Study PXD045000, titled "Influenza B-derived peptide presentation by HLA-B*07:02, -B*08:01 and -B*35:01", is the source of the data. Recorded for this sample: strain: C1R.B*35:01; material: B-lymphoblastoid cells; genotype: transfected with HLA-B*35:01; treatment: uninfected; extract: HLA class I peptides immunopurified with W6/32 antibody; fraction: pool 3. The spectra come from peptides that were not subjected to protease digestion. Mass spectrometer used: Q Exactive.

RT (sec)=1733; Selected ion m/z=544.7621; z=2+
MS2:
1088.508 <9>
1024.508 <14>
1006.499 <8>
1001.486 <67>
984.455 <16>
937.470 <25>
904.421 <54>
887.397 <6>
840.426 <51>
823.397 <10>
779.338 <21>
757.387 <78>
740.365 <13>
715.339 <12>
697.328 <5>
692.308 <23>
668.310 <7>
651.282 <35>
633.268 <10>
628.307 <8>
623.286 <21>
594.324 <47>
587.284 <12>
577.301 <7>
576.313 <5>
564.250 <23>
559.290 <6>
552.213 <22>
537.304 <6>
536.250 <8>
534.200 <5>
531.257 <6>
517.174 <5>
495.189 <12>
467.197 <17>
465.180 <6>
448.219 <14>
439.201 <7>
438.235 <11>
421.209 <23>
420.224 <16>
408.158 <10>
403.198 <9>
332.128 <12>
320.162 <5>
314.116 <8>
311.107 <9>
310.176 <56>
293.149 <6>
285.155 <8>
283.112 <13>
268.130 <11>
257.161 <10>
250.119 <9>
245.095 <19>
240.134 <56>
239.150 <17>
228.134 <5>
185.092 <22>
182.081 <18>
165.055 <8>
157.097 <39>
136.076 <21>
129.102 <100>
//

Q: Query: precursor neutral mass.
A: Computed: 1087.510 Da. Method: (m/z − 1.00728) × 2.

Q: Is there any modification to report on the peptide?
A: Yes, the peptide carries oxidation on M3.

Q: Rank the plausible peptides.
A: SPM[Oxidation]YGVQKY 99%

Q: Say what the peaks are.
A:
imm. Y	136.076
a2	157.097
y1	182.081
b2	185.092
int(VQ)	228.134
int(PM[Oxidation])	245.095
int(QK)	257.161
b3-CH4SO	268.130
int(M[Oxidation]Y-CO)	283.112
int(GVQ)	285.155
y2-NH3	293.149
y2	310.176
int(M[Oxidation]Y)	311.107
b3-H2O	314.116
int(YGV)	320.162
b3	332.128
int(PM[Oxidation]Y)	408.158
y3-H2O	420.224
y3-NH3	421.209
y3	438.235
int(YGVQ)	448.219
int(PM[Oxidation]YG)	465.180
a4	467.197
b4	495.189
b5-H2O	534.200
precursor-NH3 2+	536.250
y4	537.304
b5	552.213
int(PM[Oxidation]YGV)	564.250
y5-NH3	577.301
b6-CH4SO	587.284
y5	594.324
a6	623.286
b6-H2O	633.268
b6	651.282
int(PM[Oxidation]YGVQ)	692.308
b7-CH4SO	715.339
y6-NH3	740.365
y6	757.387
b7	779.338
y7-CH4SO	840.426
y7-NH3	887.397
y7	904.421
y8-NH3	984.455
precursor	1088.508

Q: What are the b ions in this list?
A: b2, b3, b4, b5, b6 and b7.